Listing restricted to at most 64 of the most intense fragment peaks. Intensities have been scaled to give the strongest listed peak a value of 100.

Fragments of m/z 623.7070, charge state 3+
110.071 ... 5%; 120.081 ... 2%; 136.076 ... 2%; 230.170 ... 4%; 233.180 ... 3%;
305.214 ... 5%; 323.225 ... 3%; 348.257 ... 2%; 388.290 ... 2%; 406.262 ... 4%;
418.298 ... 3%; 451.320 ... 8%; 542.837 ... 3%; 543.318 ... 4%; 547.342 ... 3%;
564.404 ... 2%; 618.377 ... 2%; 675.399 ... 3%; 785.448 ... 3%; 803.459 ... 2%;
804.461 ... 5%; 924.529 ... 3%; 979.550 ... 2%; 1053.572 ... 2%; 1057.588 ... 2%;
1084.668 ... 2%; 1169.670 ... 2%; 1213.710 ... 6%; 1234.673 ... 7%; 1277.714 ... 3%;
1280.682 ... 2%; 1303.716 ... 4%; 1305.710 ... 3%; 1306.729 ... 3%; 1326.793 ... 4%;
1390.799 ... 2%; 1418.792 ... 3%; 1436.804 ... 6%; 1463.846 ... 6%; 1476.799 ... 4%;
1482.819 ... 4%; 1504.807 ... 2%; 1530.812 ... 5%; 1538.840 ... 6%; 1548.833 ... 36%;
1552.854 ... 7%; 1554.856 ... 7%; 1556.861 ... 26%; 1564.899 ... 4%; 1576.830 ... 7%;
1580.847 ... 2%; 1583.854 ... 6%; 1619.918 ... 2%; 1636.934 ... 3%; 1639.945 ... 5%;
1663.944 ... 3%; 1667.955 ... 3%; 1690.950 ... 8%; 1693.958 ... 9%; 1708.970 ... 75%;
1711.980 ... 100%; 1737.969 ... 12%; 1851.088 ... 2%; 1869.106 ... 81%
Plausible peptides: not identified

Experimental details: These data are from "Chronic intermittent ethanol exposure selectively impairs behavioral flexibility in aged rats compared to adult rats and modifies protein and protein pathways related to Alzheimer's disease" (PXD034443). Sampled organism(s): Rattus norvegicus. Sample conditions: material: hippocampus; time: aged (70 weeks old at start); tmt mix: ethanol gavage and water gavage rats; fraction: 15. The protease used was trypsin. Instrument used: Q Exactive HF.